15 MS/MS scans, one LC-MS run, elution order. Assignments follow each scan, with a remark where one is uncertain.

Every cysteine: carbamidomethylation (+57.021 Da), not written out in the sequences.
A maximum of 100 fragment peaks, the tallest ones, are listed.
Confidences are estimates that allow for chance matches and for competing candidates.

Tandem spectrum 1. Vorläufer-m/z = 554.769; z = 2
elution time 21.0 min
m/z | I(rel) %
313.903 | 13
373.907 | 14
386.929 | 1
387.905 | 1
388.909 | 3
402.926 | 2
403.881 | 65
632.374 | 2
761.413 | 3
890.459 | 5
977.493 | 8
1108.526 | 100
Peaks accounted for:
ion	m/z
y7	632.374
y8	761.413
y9	890.459
y10	977.493
precursor	1108.526
Matches:
1) MSEESAAAGKK (60%)
2) MSEEASAAGKK (25%)
Different peptides fit this precursor.

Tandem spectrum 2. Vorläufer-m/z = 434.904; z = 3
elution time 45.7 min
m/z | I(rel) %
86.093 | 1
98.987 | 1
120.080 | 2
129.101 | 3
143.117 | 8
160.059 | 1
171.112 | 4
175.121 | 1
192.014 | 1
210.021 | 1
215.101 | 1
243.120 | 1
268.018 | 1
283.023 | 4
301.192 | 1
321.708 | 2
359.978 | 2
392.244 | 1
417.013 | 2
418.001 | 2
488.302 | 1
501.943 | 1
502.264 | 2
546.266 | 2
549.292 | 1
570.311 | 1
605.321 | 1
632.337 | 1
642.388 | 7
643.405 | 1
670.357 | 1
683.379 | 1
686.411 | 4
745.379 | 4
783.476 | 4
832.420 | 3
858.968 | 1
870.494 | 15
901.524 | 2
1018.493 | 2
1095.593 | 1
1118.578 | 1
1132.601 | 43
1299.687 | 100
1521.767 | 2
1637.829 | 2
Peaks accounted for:
ion	m/z
y3	301.192
y7	686.411
y8	783.476
y8++	392.244
y9	870.494
y11	1132.601
b2	171.112
y1-H2O	129.101
a2	143.117
imm(F)	120.080
Matches:
1) AVFDSPTGKVPGK (90%)
Monoisotopic mass: 1301.6980 Da
Matched intensity: 34%
Protein: Ribonuclease P protein component (rnpA, Q3K426)
Position in protein: 19-31

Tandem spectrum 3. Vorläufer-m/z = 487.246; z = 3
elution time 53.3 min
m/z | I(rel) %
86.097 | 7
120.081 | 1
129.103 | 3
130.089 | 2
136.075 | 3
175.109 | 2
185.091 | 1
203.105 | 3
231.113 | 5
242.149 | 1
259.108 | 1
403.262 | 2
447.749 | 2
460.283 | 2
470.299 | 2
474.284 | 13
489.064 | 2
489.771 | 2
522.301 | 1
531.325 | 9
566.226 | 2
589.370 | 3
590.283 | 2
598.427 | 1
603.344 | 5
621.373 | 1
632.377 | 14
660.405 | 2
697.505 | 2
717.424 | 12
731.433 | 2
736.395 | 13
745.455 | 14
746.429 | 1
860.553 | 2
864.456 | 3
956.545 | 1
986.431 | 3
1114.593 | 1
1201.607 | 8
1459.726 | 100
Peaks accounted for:
ion	m/z
y4	403.262
y6	603.344
y7	731.433
y8++	447.749
y10	1114.593
y11	1201.607
b2	259.108
b5	566.226
b8	986.431
y1-H2O	129.103
a2	231.113
precursor	1459.726
imm(F)	120.081
imm(Y)	136.075
Matches:
1) [-17.0265]-QFSGYYKEAAGKK (90%)
Monoisotopic mass: 1458.7143 Da
Matched intensity: 54%
Protein: Small ribosomal subunit protein uS4 (rpsD, C3K2V2)
Position in protein: 71-83

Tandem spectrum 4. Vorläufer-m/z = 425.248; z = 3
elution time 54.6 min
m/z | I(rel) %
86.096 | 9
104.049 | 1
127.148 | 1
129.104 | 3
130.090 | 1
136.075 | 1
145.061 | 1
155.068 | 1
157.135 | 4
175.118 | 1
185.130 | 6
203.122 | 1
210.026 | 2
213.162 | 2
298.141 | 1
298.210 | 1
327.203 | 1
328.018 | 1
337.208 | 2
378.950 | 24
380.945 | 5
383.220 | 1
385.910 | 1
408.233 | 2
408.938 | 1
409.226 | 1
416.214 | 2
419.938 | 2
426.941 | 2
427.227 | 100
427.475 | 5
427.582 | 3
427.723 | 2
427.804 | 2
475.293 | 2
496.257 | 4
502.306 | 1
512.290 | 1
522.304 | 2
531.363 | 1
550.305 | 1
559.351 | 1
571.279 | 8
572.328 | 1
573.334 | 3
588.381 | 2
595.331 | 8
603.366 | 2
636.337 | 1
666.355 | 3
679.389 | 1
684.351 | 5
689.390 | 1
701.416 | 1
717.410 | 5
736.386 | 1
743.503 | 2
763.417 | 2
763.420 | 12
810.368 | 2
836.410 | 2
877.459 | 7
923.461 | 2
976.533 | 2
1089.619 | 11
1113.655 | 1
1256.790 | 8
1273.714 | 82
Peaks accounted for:
ion	m/z
y1	175.118
y3	409.226
y4	496.257
y5	595.331
y7	763.420
y8	877.459
y9	976.533
y10	1089.619
b2	185.130
b3	298.210
a2	157.135
imm(L/I)	86.096
Matches:
1) ALLVNPAVSPHR (99%)
Monoisotopic mass: 1272.7303 Da
Matched intensity: 17%

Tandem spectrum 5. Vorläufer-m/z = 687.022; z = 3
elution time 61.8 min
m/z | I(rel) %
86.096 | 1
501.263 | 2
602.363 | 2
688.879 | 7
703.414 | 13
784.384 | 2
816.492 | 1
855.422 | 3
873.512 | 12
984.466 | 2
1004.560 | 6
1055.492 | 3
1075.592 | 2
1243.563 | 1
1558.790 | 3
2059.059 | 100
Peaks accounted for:
ion	m/z
y5	602.363
y6	703.414
y7	816.492
y8	873.512
y9	1004.560
y10	1075.592
y15	1558.790
b5	501.263
b8	784.384
b9	855.422
b10	984.466
b11	1055.492
b13	1243.563
precursor	2059.059
imm(L/I)	86.096
Matches:
1) TAEKAPDAAEAMGITADRLK (90%)
Monoisotopic mass: 2058.0416 Da
Matched intensity: 96%
Protein: Acetyl-coenzyme A carboxylase carboxyl transferase subunit alpha (accA, C3K6H2)
Position in protein: 237-256

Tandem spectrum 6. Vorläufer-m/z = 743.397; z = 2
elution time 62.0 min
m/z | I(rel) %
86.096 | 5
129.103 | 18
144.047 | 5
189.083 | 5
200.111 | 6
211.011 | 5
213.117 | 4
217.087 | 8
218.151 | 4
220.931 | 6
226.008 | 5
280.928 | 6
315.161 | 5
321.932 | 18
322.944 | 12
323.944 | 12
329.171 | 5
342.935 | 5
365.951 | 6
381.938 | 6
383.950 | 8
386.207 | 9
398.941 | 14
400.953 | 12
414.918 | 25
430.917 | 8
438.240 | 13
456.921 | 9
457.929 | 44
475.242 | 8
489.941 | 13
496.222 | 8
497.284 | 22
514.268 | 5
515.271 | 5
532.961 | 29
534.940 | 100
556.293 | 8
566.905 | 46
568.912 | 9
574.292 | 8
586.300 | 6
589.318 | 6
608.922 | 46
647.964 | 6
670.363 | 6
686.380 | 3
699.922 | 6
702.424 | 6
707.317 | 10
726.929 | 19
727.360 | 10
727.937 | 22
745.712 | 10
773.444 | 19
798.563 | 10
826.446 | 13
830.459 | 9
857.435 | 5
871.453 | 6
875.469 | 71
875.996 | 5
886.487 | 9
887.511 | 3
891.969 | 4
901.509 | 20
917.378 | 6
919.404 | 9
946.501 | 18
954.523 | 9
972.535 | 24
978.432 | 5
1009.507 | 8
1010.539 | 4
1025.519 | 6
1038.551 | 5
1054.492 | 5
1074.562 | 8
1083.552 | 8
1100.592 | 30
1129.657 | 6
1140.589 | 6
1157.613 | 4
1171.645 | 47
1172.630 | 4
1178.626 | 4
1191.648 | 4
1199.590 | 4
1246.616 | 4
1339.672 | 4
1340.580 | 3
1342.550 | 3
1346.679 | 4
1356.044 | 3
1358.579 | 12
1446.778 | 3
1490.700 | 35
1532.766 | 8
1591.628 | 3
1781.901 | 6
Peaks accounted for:
ion	m/z
y2	218.151
y4	475.242
y7	830.459
y8	901.509
y9	972.535
y10	1100.592
y11	1171.645
b3	315.161
b4	386.207
b5	514.268
b11	1140.589
b13	1339.672
y1-H2O	129.103
y9-H2O	954.523
y10-NH3	1083.552
imm(L/I)	86.096
Matches:
1) DAKAQAAEIIEQAK (99%)
Monoisotopic mass: 1484.7835 Da
Matched intensity: 18%

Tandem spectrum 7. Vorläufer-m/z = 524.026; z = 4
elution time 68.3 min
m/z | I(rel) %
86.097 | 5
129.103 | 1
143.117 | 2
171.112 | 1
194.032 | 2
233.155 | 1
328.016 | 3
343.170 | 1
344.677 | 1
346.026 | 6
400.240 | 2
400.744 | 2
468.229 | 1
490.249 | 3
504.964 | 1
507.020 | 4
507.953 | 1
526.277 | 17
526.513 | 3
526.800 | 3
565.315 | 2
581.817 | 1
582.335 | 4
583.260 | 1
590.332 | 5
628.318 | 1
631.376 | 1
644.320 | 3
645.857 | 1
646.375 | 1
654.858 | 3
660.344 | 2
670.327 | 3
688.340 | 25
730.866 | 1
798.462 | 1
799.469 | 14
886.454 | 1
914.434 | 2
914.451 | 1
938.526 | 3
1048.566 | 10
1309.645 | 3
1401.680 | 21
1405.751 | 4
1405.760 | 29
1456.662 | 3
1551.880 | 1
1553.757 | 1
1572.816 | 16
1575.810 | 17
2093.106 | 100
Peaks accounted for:
ion	m/z
y8	938.526
y10++	590.332
y11++	654.858
y12	1405.751
b3	343.170
b4	490.249
b6	688.340
b6++	344.677
b8	914.434
y5-NH3	565.315
y10-NH3++	581.817
y11-H2O++	645.857
b6-H2O	670.327
a6	660.344
imm(L/I)	86.097
Matches:
1) ADRFPTPEQLDQLPGRPR (90%)
Monoisotopic mass: 2092.0814 Da
Matched intensity: 18%

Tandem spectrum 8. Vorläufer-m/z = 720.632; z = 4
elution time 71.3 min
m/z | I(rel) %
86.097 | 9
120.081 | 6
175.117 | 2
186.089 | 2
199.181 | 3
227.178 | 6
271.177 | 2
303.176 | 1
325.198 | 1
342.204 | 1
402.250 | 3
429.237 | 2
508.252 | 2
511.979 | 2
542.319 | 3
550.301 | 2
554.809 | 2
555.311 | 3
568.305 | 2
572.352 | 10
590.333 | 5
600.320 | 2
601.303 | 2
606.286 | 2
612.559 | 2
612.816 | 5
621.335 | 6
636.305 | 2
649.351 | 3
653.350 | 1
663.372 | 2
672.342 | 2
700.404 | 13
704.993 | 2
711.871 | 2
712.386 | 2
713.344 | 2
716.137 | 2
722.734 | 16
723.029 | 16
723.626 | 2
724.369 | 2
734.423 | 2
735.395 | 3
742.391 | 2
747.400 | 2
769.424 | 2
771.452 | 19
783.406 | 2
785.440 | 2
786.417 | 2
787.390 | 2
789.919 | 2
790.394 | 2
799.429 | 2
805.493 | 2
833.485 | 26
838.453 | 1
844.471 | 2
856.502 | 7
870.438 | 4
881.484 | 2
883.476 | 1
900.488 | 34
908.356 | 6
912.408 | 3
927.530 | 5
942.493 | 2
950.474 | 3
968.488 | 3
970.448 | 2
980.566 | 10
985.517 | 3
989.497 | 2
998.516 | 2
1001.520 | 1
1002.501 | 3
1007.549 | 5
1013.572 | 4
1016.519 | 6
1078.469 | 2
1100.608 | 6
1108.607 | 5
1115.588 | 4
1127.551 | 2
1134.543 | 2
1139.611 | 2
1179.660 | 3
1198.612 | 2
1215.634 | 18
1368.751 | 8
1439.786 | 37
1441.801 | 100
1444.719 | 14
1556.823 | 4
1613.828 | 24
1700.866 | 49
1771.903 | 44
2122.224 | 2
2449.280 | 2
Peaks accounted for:
ion	m/z
y1	175.117
y9	985.517
y12++	649.351
y13	1368.751
y14++	735.395
y15	1556.823
y16	1613.828
y17	1700.866
y18	1771.903
y19++	950.474
b5	508.252
b6	621.335
b8	833.485
b9	980.566
b10	1108.607
b10++	554.809
b11	1179.660
b11++	590.333
y7-H2O	742.391
y8-H2O	870.438
y9-NH3	968.488
b13-H2O++	653.350
b15-H2O++	747.400
b16-NH3++	783.406
a8	805.493
precursor-H2O++++	716.137
imm(L/I)	86.097
imm(F)	120.081
Matches:
1) VAAEHLVLFQASGSTAAQIPQGESGVRR (90%)
Monoisotopic mass: 2878.5050 Da
Matched intensity: 35%
Protein: Vitamin B12 import ATP-binding protein BtuD (btuD_2, A0A5E6PVM5)
Position in protein: 337-364
Probably co-isolated: LLDSLEAQGLVQR [z=2] - b2 227.178, y2 303.176, b3 342.204, b4 429.237, b5 542.319, y5 572.352, y7 771.452, y8 900.488, y9 1013.572, y10 1100.608, y11 1215.634

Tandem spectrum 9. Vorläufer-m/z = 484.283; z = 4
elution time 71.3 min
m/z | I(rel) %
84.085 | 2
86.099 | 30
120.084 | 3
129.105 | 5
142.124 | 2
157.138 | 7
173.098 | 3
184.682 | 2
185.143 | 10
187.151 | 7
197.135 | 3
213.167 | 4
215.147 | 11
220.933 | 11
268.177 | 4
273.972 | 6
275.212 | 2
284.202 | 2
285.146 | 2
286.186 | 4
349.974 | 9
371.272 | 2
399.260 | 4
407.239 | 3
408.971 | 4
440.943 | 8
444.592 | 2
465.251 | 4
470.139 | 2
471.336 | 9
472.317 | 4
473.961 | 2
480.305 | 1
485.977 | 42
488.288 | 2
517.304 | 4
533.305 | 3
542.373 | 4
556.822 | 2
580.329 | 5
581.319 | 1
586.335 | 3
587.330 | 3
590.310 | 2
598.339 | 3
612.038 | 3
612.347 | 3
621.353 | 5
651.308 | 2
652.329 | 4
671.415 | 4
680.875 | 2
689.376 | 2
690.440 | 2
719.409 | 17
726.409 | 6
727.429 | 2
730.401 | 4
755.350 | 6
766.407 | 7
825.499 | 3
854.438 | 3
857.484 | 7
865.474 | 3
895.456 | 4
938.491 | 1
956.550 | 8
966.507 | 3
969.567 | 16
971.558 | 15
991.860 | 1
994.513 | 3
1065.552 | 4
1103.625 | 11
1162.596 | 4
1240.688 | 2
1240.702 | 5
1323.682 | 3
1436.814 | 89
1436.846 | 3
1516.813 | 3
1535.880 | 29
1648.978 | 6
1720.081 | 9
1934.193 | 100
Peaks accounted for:
ion	m/z
y2	275.212
y4	471.336
y5	542.373
y6	671.415
y8	857.484
y9	956.550
y10	1103.625
y11	1240.688
y13	1436.814
y14	1535.880
y15	1648.978
y1-H2O	129.105
int AIV	284.202
int PVHFV	580.329
imm(L/I)	86.099
imm(F)	120.084
Matches:
1) LTAIVPVHFVGEEAPVKK (99%)
Monoisotopic mass: 1933.1037 Da
Matched intensity: 33%
Protein: Large ribosomal subunit protein bL25 (rplY, A0A0D0RQ90)
Position in protein: 103-120

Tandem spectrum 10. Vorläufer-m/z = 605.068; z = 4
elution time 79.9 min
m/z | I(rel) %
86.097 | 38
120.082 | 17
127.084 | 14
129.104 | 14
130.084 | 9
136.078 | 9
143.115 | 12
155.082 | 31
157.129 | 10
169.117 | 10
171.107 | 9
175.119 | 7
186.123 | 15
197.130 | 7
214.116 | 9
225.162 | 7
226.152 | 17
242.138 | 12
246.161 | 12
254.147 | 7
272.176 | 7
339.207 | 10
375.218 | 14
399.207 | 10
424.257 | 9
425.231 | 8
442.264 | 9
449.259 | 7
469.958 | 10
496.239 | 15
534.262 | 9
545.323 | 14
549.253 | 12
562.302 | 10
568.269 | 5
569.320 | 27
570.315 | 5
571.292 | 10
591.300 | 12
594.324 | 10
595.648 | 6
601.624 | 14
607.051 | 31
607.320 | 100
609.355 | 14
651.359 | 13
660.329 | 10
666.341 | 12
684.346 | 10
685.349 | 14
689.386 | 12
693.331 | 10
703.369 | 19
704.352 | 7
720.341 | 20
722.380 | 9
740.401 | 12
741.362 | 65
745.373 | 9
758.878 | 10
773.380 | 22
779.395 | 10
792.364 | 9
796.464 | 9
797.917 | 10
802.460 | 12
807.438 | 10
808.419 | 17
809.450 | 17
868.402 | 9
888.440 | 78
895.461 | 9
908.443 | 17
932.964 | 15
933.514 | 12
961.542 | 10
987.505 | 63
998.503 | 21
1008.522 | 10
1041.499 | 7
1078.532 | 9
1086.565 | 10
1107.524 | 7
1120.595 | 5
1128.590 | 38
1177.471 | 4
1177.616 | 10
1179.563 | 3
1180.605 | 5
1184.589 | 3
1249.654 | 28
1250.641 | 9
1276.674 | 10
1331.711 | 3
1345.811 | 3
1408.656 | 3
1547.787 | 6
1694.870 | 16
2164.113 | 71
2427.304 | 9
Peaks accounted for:
ion	m/z
y5	569.320
y6	684.346
y7	741.362
y8	888.440
y9	987.505
y10	1086.565
y11	1249.654
y15	1694.870
y17++	932.964
y20	2164.113
y22++	1180.605
b2	155.082
b3	254.147
b5	424.257
b13++	666.341
y13-NH3++	745.373
y16-H2O++	895.461
a3	226.152
imm(L/I)	86.097
imm(F)	120.082
imm(Y)	136.078
Matches:
1) GPVGLEGLTSEKYVVFGDGHVRT (99%)
Monoisotopic mass: 2416.2387 Da
Matched intensity: 36%
Protein: Gamma-glutamyl phosphate reductase (proA, C3K2M9)
Position in protein: 399-421

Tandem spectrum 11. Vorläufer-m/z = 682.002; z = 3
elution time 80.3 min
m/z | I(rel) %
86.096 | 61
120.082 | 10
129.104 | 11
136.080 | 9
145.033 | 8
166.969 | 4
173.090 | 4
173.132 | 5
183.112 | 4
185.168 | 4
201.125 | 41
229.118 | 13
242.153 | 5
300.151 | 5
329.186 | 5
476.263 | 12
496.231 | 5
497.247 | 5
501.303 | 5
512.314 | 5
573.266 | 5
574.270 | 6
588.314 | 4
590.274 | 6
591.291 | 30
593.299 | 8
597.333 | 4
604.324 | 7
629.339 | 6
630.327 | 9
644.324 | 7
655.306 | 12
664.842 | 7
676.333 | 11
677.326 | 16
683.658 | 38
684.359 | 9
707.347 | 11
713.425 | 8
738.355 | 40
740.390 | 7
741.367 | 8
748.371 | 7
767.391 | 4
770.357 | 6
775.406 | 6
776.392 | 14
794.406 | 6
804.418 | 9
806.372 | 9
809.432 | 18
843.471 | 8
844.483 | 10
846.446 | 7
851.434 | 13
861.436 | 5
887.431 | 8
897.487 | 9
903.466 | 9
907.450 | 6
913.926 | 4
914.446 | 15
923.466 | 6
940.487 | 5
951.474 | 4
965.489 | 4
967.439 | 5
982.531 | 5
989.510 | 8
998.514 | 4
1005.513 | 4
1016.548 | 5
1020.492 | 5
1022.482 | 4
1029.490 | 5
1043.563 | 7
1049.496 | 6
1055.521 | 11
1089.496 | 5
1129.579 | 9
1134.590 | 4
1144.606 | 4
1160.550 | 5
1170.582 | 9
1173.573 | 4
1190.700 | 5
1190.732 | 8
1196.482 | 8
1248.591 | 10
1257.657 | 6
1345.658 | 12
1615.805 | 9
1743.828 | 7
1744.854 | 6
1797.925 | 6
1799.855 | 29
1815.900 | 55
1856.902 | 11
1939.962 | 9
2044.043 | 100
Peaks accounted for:
ion	m/z
y7	843.471
y9	1043.563
y11	1257.657
y11++	629.339
y12++	664.842
y15	1615.805
y16	1744.854
y17	1815.900
b2	229.118
b3	300.151
y8-NH3	897.487
a2	201.125
precursor-NH3+++	676.333
imm(L/I)	86.096
Matches:
1) DIAEDTAADVEASKLWPGR (90%)
Monoisotopic mass: 2042.9909 Da
Matched intensity: 23%
Protein: Peptide methionine sulfoxide reductase MsrA (msrA_1, A0A5E6UX36)
Position in protein: 106-124

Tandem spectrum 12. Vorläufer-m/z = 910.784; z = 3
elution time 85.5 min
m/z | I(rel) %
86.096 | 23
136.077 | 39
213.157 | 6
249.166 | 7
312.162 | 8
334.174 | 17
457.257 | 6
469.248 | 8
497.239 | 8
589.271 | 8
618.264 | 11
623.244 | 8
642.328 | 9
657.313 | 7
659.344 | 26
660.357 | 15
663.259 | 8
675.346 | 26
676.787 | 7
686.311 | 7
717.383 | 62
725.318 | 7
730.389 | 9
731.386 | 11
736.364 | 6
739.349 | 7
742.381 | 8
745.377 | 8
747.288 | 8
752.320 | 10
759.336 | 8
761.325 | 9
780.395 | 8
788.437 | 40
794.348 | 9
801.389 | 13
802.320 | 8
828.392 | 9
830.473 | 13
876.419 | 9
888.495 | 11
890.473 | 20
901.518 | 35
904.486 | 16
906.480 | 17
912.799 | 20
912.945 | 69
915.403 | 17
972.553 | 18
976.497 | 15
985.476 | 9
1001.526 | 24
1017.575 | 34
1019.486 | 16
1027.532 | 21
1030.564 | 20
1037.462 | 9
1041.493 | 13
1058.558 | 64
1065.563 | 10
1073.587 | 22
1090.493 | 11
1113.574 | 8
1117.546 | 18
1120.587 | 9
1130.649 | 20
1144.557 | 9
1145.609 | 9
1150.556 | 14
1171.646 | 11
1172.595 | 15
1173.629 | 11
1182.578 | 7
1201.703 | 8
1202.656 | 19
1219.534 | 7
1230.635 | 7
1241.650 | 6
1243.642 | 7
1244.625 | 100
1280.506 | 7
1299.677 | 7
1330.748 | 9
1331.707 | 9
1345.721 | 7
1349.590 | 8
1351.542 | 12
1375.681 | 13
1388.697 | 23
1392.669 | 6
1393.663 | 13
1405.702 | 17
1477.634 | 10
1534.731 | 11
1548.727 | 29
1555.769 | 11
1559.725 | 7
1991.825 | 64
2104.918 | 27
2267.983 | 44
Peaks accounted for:
ion	m/z
y7	660.357
y8	717.383
y9	830.473
y11	1001.526
y12	1058.558
y13	1171.646
y14	1299.677
y22++	1019.486
y24++	1117.546
b3	334.174
b4	497.239
b15	1559.725
b6-H2O	675.346
imm(L/I)	86.096
imm(Y)	136.077
Matches:
1) GLYYPVDFASSGSSQIGGNIGTNAGGIK (90%)
Monoisotopic mass: 2729.3297 Da
Matched intensity: 21%

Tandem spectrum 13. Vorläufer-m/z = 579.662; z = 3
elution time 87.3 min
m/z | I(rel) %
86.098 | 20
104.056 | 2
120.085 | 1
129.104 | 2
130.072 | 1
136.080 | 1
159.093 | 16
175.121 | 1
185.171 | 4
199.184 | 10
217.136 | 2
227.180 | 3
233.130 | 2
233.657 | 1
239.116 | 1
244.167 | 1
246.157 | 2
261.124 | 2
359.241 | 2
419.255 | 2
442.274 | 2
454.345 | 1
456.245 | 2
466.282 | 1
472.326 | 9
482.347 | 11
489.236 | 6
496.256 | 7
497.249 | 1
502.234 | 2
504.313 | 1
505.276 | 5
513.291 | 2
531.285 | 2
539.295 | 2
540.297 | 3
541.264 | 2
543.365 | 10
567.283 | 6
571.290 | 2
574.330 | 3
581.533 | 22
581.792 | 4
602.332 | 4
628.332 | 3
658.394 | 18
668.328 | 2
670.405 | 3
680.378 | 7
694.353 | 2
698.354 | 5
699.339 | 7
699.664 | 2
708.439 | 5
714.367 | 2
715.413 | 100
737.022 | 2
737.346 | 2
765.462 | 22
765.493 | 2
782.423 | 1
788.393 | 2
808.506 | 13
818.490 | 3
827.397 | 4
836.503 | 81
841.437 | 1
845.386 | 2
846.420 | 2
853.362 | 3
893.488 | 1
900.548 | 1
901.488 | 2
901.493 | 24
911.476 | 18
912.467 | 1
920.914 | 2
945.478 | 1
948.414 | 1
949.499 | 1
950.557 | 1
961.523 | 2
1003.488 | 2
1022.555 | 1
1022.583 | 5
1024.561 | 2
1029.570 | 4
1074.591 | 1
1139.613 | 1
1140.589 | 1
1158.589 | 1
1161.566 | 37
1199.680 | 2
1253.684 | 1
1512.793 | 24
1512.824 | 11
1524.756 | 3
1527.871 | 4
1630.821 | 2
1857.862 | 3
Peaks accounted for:
ion	m/z
y1	175.121
y2	246.157
y3	359.241
y4	472.326
y5	543.365
y6	658.394
y7	715.413
y8	901.488
y11	1158.589
y12++	628.332
b4	482.347
b6	708.439
b7	765.462
b8	836.503
b9	1022.583
b10++	540.297
y11-H2O	1140.589
y11-NH3++	571.290
y15-NH3++	782.423
b8-H2O	818.490
a8	808.506
imm(L/I)	86.098
imm(W)	159.093
Matches:
1) RLLVPEGAWGDALLAR (99%)
Monoisotopic mass: 1735.9733 Da
Matched intensity: 52%
Protein: N-succinylglutamate 5-semialdehyde dehydrogenase (astD, C3JXY7)
Position in protein: 283-298
Probably co-isolated: ILPYLDIPFQHASPK [z=3] - y2 244.167, y5 539.295, y8 911.476, y9 1024.561, y13 1512.793

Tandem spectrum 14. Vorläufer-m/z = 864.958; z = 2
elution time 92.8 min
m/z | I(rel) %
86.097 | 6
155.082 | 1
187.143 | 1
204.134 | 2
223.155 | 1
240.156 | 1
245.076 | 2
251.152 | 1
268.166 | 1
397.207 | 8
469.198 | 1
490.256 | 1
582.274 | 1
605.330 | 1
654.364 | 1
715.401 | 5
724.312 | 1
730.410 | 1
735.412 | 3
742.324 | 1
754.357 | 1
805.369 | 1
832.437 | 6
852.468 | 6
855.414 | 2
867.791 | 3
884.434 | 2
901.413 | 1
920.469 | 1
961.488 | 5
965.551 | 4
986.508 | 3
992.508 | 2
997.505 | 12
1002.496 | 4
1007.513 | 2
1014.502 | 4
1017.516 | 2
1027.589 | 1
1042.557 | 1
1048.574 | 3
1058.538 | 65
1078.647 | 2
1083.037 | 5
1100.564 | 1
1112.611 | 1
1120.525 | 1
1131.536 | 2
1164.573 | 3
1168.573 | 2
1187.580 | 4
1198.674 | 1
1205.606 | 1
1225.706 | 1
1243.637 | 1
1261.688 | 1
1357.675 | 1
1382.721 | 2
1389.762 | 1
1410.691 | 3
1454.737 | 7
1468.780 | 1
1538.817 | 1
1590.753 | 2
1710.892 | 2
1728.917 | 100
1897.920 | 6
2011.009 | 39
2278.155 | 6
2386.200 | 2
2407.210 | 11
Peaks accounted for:
ion	m/z
y8	920.469
y9	1048.574
y12	1389.762
b4	469.198
b5	582.274
b8	965.551
b9	1112.611
b10++	605.330
b13	1538.817
precursor	1728.917
imm(L/I)	86.097
Matches:
1) [-17.0265]-QLDELVKRFPTVETA (90%)
Monoisotopic mass: 1727.9094 Da
Matched intensity: 31%
Protein: 2-dehydro-3-deoxyphosphooctonate aldolase (kdsA, A0A379I9H9)
Position in protein: 267-281

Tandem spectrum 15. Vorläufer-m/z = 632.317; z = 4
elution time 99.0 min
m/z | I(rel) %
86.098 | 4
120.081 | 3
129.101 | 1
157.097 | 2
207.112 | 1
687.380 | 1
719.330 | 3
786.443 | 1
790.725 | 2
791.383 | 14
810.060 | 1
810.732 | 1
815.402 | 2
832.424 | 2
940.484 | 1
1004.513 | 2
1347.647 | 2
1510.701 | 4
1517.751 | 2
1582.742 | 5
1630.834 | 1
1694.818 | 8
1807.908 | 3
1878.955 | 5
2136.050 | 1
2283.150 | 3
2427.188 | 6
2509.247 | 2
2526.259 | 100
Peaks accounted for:
ion	m/z
y7	815.402
y11	1347.647
y12	1510.701
y13++	791.383
y14	1694.818
y15	1807.908
y16	1878.955
y18	2136.050
y19	2283.150
y20+++	790.725
y21	2427.188
b2	157.097
b7	719.330
b8	832.424
y13-CH4SO	1517.751
y14-CH4SO	1630.834
a2	129.101
imm(L/I)	86.098
imm(F)	120.081
Matches:
1) VGSFEQALIAYFNRDHAELM[+15.9949]AK (98%)
Monoisotopic mass: 2525.2373 Da
Matched intensity: 37%
Protein: ATP synthase subunit alpha (atpA, C3K1E8)
Position in protein: 465-486

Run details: Taxon: Pseudomonas fluorescens. Sample details: material: cells; medium: BHI broth; time: 24 h growth; extract: whole-cell lysate, tryptic digest. Peptides were generated by digestion with trypsin. Analysis was carried out on TripleTOF 6600.